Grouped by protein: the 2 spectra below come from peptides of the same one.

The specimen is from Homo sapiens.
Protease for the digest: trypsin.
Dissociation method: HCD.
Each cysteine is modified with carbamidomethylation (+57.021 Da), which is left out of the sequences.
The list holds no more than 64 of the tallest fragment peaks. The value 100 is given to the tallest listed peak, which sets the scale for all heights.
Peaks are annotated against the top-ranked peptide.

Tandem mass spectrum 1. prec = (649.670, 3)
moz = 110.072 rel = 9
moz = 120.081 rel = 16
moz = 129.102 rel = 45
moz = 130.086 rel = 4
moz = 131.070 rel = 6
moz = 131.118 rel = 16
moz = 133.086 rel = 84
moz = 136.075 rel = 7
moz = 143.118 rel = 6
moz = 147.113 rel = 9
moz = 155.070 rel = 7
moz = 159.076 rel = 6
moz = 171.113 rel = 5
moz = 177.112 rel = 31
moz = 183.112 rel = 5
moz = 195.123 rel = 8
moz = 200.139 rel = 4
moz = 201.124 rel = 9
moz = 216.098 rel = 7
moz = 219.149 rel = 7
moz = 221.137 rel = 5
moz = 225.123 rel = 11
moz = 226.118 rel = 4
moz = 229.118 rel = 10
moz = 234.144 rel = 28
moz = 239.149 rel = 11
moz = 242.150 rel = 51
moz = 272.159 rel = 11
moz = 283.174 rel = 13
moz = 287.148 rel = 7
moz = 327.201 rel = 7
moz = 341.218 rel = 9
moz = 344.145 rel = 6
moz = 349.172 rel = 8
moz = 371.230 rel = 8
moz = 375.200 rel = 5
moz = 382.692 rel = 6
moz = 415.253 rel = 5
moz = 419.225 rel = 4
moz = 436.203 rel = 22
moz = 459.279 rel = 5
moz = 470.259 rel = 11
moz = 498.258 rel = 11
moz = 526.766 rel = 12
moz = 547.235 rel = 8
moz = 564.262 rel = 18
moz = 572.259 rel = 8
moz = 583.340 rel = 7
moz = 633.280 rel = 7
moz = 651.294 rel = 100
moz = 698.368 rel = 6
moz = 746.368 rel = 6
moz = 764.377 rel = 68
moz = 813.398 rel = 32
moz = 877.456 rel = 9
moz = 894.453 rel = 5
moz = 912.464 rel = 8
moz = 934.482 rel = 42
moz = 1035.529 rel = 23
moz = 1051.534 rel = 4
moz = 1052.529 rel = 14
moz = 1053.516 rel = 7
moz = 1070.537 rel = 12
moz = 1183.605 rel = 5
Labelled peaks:
147.113  y1
234.144  y2
349.172  y3
436.203  y4
564.262  y5
651.294  y6
764.377  y7
382.692  y7^2
877.456  y8
934.482  y9
1035.529  y10
242.150  b2
341.218  b3
470.259  b4
583.340  b5
698.368  b6
813.398  b7
912.464  b8
1070.537  b10
129.102  y1-H2O
130.086  y1-NH3
547.235  y5-NH3
633.280  y6-H2O
746.368  y7-H2O
225.123  b2-NH3
894.453  b8-H2O
1052.529  b10-H2O
1053.516  b10-NH3
143.118  int GL-CO
159.076  int TG
171.113  int GL
183.112  int VT-H2O
201.124  int VT
216.098  int SQ
229.118  int VE
272.159  int TGL
344.145  int LDN[+0.9840]
371.230  int VTGL
Candidate peptides:
1) LQVELDN[+0.9840]VTGLLSQSDSK [secure]

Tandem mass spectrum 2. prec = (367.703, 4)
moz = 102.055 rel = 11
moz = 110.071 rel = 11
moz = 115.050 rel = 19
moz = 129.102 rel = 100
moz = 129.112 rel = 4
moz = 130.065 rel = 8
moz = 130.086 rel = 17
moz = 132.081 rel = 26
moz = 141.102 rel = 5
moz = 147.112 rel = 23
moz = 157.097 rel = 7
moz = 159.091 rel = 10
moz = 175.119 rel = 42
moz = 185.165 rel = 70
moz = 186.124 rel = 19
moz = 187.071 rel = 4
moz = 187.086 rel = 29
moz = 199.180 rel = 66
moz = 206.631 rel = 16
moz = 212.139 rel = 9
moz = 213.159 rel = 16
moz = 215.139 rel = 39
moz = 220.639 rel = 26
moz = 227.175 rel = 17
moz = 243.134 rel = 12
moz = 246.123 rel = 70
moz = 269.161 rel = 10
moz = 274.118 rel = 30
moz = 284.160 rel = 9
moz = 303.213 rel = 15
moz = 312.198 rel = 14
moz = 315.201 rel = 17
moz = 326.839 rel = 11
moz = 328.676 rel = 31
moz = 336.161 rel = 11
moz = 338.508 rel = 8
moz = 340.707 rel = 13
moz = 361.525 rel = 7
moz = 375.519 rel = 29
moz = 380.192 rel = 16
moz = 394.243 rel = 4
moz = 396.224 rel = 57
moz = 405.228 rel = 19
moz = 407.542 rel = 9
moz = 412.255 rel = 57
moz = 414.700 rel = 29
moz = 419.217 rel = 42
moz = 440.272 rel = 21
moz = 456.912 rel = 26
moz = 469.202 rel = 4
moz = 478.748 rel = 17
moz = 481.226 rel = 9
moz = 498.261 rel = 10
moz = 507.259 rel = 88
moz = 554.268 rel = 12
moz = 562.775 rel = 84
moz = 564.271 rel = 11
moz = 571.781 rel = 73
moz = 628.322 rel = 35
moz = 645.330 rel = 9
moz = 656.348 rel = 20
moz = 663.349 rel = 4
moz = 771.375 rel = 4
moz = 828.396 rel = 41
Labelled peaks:
175.119  y1
303.213  y2
440.272  y3
220.639  y3^2
656.348  y5
328.676  y5^2
771.375  y6
828.396  y7
414.700  y7^2
478.748  y8^2
507.259  y9^2
338.508  y9^3
571.781  y10^2
628.322  y11^2
419.217  y11^3
456.912  y12^3
213.159  b2
562.775  y10-H2O^2
185.165  a2
186.124  int GK
187.071  int Q[+0.9840]G
199.180  int LL-CO
215.139  int LQ[+0.9840]-CO
227.175  int LL
243.134  int LQ[+0.9840]
102.055  immonium E
110.071  immonium H
129.112  immonium R
Candidate peptides:
1) VLLQ[+0.9840]GKGDSEHKR [secure]

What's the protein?
Myosin-9 (MYH9, P35579).